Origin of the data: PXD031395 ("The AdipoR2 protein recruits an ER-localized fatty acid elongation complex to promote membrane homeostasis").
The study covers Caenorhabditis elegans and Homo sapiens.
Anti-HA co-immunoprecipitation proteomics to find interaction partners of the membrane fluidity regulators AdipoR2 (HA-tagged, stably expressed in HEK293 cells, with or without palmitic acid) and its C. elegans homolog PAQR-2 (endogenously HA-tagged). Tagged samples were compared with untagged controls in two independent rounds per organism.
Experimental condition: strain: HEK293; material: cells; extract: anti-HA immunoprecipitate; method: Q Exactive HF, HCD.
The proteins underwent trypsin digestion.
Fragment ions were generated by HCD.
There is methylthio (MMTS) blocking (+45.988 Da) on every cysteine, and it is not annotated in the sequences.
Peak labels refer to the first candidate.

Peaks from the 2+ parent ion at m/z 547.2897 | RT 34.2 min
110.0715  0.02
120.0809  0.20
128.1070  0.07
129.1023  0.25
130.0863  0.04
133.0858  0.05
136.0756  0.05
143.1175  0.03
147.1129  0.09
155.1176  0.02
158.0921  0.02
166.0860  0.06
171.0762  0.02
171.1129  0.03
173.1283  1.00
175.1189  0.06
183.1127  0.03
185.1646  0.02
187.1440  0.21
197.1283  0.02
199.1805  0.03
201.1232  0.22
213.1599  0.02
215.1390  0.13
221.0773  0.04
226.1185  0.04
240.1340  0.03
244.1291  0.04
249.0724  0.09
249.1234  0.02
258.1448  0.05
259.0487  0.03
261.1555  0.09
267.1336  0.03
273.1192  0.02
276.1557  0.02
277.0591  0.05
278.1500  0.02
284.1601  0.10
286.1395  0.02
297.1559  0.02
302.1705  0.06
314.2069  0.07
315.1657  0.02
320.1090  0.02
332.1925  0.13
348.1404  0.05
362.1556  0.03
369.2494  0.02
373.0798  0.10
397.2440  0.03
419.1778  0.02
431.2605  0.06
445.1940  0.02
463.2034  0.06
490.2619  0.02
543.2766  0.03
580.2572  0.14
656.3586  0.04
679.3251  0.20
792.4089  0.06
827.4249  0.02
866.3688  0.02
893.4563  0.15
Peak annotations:
mz,ion
147.1129,y1 +K
261.1555,y2 +N
332.1925,y3 +A
431.2605,y4 +V
580.2572,y5 +C
679.3251,y6 +V
792.4089,y7 +I
893.4563,y8 +T
201.1232,b2 +TV
302.1705,b3 +T
129.1023,y1-H2O
130.0863,y1-NH3
244.1291,y2-NH3
315.1657,y3-NH3
183.1127,b2-H2O
284.1601,b3-H2O
397.2440,b4-H2O
173.1283,a2
143.1175,internal-VA-CO
171.1129,internal-VA
185.1646,internal-IV-CO
187.1440,internal-TI-CO
197.1283,internal-TI-H2O
213.1599,internal-IV
215.1390,internal-TI
221.0773,internal-VC-CO
249.0724,internal-VC
314.2069,internal-VTI
320.1090,internal-CVA
348.1404,internal-VCV
362.1556,internal-IVC
419.1778,internal-VCVA
463.2034,internal-TIVC
What it could be:
  TVTIVCVANK (0.99)
Precursor error: -2.1 ppm
Share of listed intensity explained: 74%
Bonds covered: 8 of 9
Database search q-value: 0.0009
Termini: one end was not made by the enzyme